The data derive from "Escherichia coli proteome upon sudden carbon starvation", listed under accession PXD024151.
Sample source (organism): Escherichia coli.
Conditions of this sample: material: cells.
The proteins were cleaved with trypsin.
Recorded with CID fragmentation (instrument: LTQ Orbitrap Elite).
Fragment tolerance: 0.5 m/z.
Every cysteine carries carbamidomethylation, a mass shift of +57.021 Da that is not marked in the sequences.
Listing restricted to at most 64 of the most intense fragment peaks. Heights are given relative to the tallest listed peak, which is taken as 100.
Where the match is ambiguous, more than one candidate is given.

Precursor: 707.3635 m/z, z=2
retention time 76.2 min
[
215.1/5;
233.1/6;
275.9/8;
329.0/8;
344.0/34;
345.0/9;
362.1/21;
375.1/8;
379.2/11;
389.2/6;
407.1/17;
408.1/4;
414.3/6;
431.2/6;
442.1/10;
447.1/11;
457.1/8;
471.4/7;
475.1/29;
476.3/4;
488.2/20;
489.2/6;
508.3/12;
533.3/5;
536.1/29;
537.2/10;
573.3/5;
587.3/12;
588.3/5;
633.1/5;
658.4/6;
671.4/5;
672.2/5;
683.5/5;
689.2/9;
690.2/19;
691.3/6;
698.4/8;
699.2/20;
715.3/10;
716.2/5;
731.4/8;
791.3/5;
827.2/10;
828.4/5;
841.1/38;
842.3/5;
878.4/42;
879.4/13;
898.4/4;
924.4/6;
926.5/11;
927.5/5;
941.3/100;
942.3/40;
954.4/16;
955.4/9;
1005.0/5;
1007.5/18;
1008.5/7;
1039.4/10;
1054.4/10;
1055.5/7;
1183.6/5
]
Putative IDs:
* [-17.0265]-QGTHEYQVLVTR 0.99
Modifications: cyclisation to pyroglutamate on the N-terminus
Monoisotopic mass: 1412.7048 Da
Share of listed intensity explained: 36%
Bond coverage: 7 of 11
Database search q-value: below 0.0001
Residues whose order the peaks leave open: Q1-H4, T11-R12
Labelled peaks:
y2: 275.9
y3: 375.1
y4: 488.2
y5: 587.3
y6: 715.3
y7: 878.4
y8: 1007.5
b4: 407.1
b5: 536.1
b6: 699.2
b7: 827.2
b8: 926.5
b9: 1039.4
a8: 898.4
precursor-H2O^2+: 698.4
b4 isotope: 408.1
y4 isotope: 489.2
b5 isotope: 537.2
y5 isotope: 588.3
y6 isotope: 716.2
b7 isotope: 828.4
y7 isotope: 879.4
b8 isotope: 927.5
y8 isotope: 1008.5